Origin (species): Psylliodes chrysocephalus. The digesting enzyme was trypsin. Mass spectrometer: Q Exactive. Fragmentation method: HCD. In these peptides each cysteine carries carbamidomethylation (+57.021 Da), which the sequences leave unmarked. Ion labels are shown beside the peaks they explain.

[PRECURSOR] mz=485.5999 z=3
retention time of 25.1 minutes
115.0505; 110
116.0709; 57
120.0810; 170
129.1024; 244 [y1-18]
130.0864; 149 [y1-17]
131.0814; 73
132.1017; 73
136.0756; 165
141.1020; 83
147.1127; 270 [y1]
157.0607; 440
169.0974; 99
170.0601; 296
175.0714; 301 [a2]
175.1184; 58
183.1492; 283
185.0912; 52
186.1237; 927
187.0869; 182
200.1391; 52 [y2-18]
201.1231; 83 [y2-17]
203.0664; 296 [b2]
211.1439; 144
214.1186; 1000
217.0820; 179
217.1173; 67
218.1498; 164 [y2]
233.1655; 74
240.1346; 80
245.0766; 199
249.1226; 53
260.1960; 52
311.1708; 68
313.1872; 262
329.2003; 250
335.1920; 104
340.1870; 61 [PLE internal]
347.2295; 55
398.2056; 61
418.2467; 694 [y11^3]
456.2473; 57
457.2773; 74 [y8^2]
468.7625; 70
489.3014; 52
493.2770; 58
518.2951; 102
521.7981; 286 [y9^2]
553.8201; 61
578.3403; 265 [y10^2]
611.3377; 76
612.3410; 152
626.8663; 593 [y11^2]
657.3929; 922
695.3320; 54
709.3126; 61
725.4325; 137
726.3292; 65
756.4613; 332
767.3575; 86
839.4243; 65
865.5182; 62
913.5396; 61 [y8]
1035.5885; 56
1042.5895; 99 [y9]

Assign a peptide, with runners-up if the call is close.
SDPLETERPIVAK
Confidence in the match: 99%
Probable second peptide in the scan: NVVPAAASLK (2+), giving 214.1186 b2, 260.1960 y2, 313.1872 b3, 347.2295 y3, 489.3014 y5, 657.3929 y7, 756.4613 y8